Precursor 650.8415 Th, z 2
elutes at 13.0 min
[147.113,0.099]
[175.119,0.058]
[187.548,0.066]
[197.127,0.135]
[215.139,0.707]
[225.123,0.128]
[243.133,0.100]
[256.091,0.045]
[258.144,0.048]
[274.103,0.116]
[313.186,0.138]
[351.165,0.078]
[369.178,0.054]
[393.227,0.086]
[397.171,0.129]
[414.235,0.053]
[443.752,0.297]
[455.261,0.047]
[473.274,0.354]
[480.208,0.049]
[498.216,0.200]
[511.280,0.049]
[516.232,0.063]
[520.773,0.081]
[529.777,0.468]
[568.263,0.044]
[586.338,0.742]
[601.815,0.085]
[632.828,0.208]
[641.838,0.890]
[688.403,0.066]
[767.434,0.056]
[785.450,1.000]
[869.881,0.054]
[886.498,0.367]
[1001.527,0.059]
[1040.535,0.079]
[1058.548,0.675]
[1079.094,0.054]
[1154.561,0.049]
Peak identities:
147.113 y1 +K
473.274 y4 +PTQ
688.403 y6 +SK
785.450 y7 +P
393.227 y7^2
886.498 y8 +T
443.752 y8^2
1001.527 y9 +D
1058.548 y10 +G
529.777 y10^2
243.133 b2 +EI
516.232 b5 +GDT
1154.561 b11
258.144 y2-NH3
455.261 y4-H2O
767.434 y7-H2O
1040.535 y10-H2O
520.773 y10-H2O^2
225.123 b2-H2O
397.171 b4-H2O
498.216 b5-H2O
215.139 a2
641.838 p-H2O^2
256.091 GDT-H2O internal
274.103 GDT internal
313.186 PSK internal
414.235 TPSK internal
Peptide matches:
  EIGDTPSKPTQK, 0.99
Modifications: none
Theoretical neutral mass: 1299.6670 Da
Precursor mass error: +1.1 ppm
Cleavages seen: 7 of 11
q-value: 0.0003
Organism: Arabidopsis thaliana
Precursor neutral mass: 1299.668 Da
Order taken from the database: E1-I2, S7-K8, P9-Q11

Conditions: Biological source: Arabidopsis thaliana. Sample conditions: material: cell suspension culture; extract: GSrhino affinity purification, on-bead digest. Proteins were cut into peptides with trypsin. Run on Q Exactive.